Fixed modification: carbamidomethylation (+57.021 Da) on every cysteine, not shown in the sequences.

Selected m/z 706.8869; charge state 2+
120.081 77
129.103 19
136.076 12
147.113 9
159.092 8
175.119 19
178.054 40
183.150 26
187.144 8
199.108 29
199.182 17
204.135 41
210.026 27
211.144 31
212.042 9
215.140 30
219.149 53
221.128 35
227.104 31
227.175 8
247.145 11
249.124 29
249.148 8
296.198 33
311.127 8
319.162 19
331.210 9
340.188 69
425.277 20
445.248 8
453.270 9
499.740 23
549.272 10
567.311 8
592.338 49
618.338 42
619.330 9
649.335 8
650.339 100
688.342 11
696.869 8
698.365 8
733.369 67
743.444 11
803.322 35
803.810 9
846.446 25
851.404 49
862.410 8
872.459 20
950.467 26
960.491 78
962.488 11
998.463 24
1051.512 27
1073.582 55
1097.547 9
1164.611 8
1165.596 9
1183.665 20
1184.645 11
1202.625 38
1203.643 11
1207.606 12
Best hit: LPEINLDGMVGVR 90%
Theoretical neutral mass: 1411.7493 Da; Precursor error: +7.0 ppm; Intensity explained: 38%; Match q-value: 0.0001; Protein's organism: Homo sapiens; Observed mass: 1411.759 Da; Order not shown by the fragments: G8-V10, G11-V12
Marked peaks:
650.34 → y12^2
960.49 → y9
340.19 → b3
733.37 → y7
1073.58 → y10
618.34 → y6
1202.63 → y11
211.14 → b2
183.15 → a2
846.45 → y8
425.28 → a4
175.12 → y1
453.27 → b4
331.21 → y3
698.37 → prec-NH3^2
567.31 → b5

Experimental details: Sample: Homo sapiens. Recorded for this sample: material: tracheal aspirate; clinical group: intubated premature infant with lung injury. For digestion, trypsin was used. For these measurements the instrument was Q Exactive and fragmentation was done by HCD.